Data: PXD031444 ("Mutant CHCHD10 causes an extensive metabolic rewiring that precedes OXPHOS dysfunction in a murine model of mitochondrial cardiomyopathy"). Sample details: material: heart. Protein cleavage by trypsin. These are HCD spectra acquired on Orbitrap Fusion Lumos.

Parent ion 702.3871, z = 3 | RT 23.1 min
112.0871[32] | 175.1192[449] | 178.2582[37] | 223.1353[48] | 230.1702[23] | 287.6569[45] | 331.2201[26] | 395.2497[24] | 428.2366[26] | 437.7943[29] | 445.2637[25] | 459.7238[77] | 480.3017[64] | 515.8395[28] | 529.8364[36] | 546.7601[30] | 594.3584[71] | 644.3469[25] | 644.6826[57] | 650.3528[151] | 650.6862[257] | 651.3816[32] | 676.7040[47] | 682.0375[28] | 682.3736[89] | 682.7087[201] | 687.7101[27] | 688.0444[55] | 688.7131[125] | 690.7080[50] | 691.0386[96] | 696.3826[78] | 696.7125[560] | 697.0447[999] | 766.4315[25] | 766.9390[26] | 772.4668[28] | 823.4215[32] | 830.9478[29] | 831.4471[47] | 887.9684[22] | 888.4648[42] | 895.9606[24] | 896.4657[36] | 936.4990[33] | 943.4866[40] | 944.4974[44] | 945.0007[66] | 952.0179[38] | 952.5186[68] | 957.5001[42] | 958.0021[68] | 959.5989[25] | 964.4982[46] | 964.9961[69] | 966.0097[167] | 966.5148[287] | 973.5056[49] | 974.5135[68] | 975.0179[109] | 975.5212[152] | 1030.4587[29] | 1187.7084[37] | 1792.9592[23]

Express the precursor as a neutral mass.
Multiplying (m/z − 1.00728) by 3 gives a neutral mass of 2104.139 Da.

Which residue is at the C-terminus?
Arginine, R.

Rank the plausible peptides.
(+304.21)-RLSQIGVENTEENRR
Confidence in the match: confident, 99%
Not ruled out: none

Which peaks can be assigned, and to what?
112.0871: immonium R-NH3
175.1192: y1+
223.1353: y3++
287.6569: y4++
331.2201: y2+
395.2497: b4++
428.2366: y3-NH3+
445.2637: y3+
459.7238: y7++
480.3017: b6++
529.8364: b7++
594.3584: b8++
651.3816: b9++
696.3826: p-H2O+++
696.7125: p-NH3+++
697.0447: p-NH3+++ 13C
766.4315: b11++
766.9390: b11++ 13C
772.4668: b4-NH3+
830.9478: b12++
831.4471: b12++ 13C
887.9684: b13++
888.4648: b13++ 13C
957.5001: b14-NH3++
958.0021: b14-NH3++ 13C
959.5989: b6+
966.0097: b14++
966.5148: b14++ 13C
1030.4587: y8-NH3+
1187.7084: b8+

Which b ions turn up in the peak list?
b4, b6, b7, b8, b9, b11, b12, b13 and b14.

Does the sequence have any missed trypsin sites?
2 left uncut: after R1 and R14.

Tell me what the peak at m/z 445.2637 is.
Peak at m/z 445.2637, assigned y3+: the last 3 residues (NRR), charge 1+.